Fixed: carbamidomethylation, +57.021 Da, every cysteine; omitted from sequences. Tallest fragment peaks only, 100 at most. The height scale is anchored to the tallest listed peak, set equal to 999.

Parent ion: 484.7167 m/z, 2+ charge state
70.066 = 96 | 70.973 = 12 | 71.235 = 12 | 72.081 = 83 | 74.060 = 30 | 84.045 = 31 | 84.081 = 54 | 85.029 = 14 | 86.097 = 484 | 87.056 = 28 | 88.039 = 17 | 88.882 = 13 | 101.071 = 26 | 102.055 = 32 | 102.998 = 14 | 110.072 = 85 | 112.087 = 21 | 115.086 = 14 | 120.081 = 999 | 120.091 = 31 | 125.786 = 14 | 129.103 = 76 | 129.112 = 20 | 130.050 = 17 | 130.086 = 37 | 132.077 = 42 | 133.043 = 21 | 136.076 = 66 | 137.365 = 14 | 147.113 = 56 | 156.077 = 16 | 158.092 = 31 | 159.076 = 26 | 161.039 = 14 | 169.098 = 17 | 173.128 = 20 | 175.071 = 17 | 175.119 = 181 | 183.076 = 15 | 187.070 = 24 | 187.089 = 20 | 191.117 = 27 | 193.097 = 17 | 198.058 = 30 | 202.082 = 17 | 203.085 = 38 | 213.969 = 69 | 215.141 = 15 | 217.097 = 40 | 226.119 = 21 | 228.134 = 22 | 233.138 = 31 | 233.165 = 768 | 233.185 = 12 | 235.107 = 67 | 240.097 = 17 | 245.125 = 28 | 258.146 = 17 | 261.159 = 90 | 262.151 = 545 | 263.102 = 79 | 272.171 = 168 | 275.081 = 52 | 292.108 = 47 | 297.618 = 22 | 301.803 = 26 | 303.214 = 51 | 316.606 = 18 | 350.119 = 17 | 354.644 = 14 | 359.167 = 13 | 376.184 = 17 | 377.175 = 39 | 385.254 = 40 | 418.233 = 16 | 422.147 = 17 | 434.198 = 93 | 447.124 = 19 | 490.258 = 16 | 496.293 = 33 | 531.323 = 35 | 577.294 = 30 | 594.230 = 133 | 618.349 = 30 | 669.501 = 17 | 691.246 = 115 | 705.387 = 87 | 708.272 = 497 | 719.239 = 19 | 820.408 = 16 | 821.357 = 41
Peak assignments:
- y1 +R, 175.12
- y2 +S, 262.15
- y3 +D, 377.18
- y4 +G, 434.20
- y5 +C, 594.23
- y5^2+, 297.62
- y6 +N, 708.27
- y6^2+, 354.64
- y7 +I, 821.36
- b2 +FI, 261.16
- y1-17, 158.09
- y2-17, 245.13
- y3-18, 359.17
- y6-17, 691.25
- a2, 233.17
- int. IN, 228.13
- int. NC, 275.08
- imm. L/I, 86.10
- imm. N, 87.06
- imm. D, 88.04
- imm. R-17, 112.09
- imm. F, 120.08
- imm. R, 129.11
- imm. C(cam), 133.04
Suggested sequence: FINCGDSR (99%)
Theoretical neutral mass: 967.4182 Da | Backbone bonds with an ion: 7 of 7 | Cleavage: one end was not made by the enzyme | Residues the ladder does not order: none

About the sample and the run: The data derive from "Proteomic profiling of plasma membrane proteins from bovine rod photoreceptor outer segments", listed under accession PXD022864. The study covers Bos taurus and Mus musculus. Sample details: material: retina serial section; section number: 3. Proteins were digested with trypsin. Data were collected with HCD fragmentation on Q Exactive HF.